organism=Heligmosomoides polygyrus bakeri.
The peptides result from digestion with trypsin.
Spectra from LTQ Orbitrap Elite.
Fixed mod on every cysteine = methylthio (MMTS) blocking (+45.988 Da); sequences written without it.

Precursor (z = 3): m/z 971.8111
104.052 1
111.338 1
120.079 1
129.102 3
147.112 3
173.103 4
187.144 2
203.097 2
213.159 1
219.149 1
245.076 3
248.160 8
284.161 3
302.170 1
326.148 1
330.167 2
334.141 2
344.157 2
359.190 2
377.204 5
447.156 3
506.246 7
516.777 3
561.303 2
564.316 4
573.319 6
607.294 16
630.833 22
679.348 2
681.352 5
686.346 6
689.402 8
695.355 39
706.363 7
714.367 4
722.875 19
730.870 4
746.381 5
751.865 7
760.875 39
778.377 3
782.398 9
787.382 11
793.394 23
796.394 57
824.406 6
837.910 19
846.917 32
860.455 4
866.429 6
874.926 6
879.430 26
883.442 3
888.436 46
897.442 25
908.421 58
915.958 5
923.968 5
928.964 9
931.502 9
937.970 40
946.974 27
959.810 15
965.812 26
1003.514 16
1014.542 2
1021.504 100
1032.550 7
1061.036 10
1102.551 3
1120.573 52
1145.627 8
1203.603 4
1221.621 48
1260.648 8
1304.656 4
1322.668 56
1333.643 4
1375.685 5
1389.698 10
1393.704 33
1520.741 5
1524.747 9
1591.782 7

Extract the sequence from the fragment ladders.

Converting the precursor at m/z 971.8111 (3+) to neutral mass gives 2912.411 Da.

Take water plus a proton (19.018) as the start and read the y series from the C-terminus:
y1 147.112: +128.094 = K
y2 248.160: +101.048 = T
y3 377.204: +129.044 = E
y4 506.246: +129.042 = E
y5 607.294: +101.048 = T
y6 706.363: +99.069 = V
y7 793.394: +87.031 = S
y8 908.421: +115.027 = D
y9 1021.504: +113.083 = L/I
y10 1120.573: +99.069 = V
y11 1221.621: +101.048 = T
y12 1322.668: +101.047 = T
y13 1393.704: +71.036 = A
y14 1524.747: +131.043 = M
Gap between the last y ion and the whole peptide (MH+): 1388.67 = a gap (residues unknown)

The b-ion series, read from the N-terminus, with a start of 1.007 (one proton):
b(n) 689.402: +688.395 = a gap (residues unknown)
b(n) 860.455: +171.053 = possibly G + N
b(n) 931.502: +71.047 = A
b(n) 1032.550: +101.048 = T
b(n) 1145.627: +113.077 = L/I
b(n) 1260.648: +115.021 = D
b(n) 1389.698: +129.050 = E
b(n) 1520.741: +131.043 = M
b(n) 1591.782: +71.041 = A

Reading, N- to C-terminus: (688.395 Da)(171.053 Da)ATLDEMATTVLDSVTEETK (unresolved stretches are given as masses). Mass does not tell L from I, so L stands for either.

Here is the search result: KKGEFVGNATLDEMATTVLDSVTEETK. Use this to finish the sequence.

The gap of 688.395 is KKGEFV, calculated 688.391.
The gap of 171.053 is GN, calculated 171.064.
The peptide's calculated mass is 2912.432 Da.

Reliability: strong
Fragment annotation: 104.052 = immonium M, 120.079 = immonium F, 129.102 = b2^2, 147.112 = y1, 213.159 = internal VL, 245.076 = internal DE, 248.160 = y2, 284.161 = internal TTV-H2O, 302.170 = internal TTV, 330.167 = internal TLD, 334.141 = internal GEF, 344.157 = internal GNAT, 359.190 = y3-H2O, 377.204 = y3, 447.156 = internal DEMA, 506.246 = y4, 516.777 = b10^2, 564.316 = b11-H2O^2, 573.319 = b11^2, 607.294 = y5, 630.833 = b12^2, 686.346 = b13-H2O^2, 689.402 = b6, 695.355 = b13^2, 706.363 = y6, 751.865 = b14-H2O^2, 760.875 = b14^2, 787.382 = b15-H2O^2, 793.394 = y7, 796.394 = b15^2, 837.910 = b16-H2O^2, 846.917 = b16^2, 860.455 = b8, 888.436 = b17-H2O^2, 897.442 = b17^2, 908.421 = y8, 931.502 = b9, 937.970 = b18-H2O^2, 946.974 = b18^2, 965.812 = p-H2O^3, 1003.514 = b19^2, 1014.542 = b10-H2O, 1021.504 = y9, 1032.550 = b10, 1061.036 = b20^2, 1120.573 = y10, 1145.627 = b11, 1203.603 = y11-H2O, 1221.621 = y11, 1260.648 = b12, 1304.656 = y12-H2O, 1322.668 = y12, 1333.643 = b25^2, 1375.685 = y13-H2O, 1389.698 = b13, 1393.704 = y13, 1520.741 = b14, 1524.747 = y14, 1591.782 = b15